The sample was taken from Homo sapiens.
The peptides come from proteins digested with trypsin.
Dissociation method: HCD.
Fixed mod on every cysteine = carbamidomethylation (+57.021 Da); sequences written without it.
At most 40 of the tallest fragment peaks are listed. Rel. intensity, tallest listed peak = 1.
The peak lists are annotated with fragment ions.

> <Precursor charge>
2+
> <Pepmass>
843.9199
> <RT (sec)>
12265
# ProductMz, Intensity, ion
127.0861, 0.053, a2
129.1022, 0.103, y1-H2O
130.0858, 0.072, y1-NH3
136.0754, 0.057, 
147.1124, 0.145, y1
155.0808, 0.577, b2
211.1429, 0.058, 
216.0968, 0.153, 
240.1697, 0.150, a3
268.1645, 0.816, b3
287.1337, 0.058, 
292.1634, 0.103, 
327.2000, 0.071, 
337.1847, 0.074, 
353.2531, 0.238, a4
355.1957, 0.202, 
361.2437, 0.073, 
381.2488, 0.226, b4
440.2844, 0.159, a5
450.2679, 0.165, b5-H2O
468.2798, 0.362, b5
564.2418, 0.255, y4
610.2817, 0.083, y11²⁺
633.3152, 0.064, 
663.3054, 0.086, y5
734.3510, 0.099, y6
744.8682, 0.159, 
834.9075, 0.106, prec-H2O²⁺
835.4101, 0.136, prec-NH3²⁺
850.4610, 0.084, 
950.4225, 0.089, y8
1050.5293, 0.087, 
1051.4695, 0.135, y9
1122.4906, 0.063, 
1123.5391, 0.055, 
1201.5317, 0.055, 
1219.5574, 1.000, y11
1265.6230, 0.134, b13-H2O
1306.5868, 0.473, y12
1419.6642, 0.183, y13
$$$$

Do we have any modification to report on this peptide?
No modification to report.

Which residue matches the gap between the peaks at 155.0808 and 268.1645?
They sit 113.0837 apart, and that matches leucine or isoleucine (L/I) (residue mass 113.0841).

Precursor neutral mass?
Taking the proton mass 1.00728 off the m/z and then multiplying by 2 gives 1685.825 Da.

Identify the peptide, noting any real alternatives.
PGILSPATSEAVCQEK
Certainty: very strong, 99%
Other contenders: -

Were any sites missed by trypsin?
Zero.

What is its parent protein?
TRAF family member-associated NF-kappa-B activator (TANK, Q92844), residues 253 to 268.